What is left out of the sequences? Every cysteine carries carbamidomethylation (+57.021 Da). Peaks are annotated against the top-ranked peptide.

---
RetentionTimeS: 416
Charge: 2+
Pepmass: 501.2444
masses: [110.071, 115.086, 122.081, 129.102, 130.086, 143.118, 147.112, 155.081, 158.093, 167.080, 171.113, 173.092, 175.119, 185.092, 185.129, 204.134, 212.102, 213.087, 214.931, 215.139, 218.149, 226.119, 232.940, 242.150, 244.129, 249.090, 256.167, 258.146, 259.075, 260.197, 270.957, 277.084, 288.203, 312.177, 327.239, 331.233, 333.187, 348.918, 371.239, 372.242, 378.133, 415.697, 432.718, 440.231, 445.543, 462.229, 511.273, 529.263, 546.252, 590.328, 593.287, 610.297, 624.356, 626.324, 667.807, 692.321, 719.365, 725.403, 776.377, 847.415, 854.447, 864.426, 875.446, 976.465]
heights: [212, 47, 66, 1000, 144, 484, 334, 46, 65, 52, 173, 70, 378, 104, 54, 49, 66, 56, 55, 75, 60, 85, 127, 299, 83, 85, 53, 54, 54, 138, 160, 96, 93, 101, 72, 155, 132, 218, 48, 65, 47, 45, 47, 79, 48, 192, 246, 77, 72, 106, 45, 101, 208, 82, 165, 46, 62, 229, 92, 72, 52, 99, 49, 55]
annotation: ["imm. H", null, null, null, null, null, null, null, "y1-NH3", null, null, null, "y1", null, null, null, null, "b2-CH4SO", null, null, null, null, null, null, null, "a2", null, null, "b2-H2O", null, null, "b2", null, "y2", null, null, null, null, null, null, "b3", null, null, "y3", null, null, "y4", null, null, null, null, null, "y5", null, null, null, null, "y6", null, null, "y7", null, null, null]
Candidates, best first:
1) M(+15.99)ETLAQHR - 99%
Modifications: oxidation on M1
Formula: C40H68N14O14S
Backbone bonds with an ion: 7 of 7
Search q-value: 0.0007
Order not shown by the fragments: none

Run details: Experimental condition: organism: human gut metagenome; material: feces (ex vivo cultured gut microbiota). Peptides were produced with trypsin as the protease. MS2 spectra: HCD, acquired on Orbitrap Exploris 480.